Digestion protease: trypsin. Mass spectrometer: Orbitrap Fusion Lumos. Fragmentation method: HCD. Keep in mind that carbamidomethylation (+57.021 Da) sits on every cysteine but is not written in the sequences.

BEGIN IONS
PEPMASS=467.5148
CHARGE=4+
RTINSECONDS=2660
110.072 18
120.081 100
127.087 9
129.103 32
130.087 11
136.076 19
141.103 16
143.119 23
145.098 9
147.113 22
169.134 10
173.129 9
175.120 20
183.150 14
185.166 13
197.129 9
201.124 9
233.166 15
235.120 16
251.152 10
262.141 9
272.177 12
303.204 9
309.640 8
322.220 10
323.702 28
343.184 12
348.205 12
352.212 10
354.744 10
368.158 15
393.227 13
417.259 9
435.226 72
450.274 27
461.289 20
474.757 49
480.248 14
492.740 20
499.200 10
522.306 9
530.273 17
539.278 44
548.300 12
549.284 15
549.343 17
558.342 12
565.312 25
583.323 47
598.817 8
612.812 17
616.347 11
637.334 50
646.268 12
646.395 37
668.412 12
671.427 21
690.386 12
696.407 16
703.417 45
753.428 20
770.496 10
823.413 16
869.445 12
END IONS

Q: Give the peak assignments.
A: 175.120 [y1], 417.259 [y4], 548.300 [y5], 343.184 [y6²⁺], 869.445 [y8], 435.226 [y8²⁺], 492.740 [y9²⁺], 549.284 [y10²⁺], 598.817 [y11²⁺], 348.205 [b3], 461.289 [b4], 558.342 [b5], 671.427 [b6], 770.496 [b7], 183.150 [a2], 110.072 [immonium H]

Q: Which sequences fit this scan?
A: IPHLPIVIDPSHMGGKR (0.99)

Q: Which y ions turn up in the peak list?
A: y1, y4, y5, y6, y8, y9, y10 and y11.

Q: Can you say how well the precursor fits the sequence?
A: Referenced to the computed m/z of 467.5147, the error is +0.2 ppm.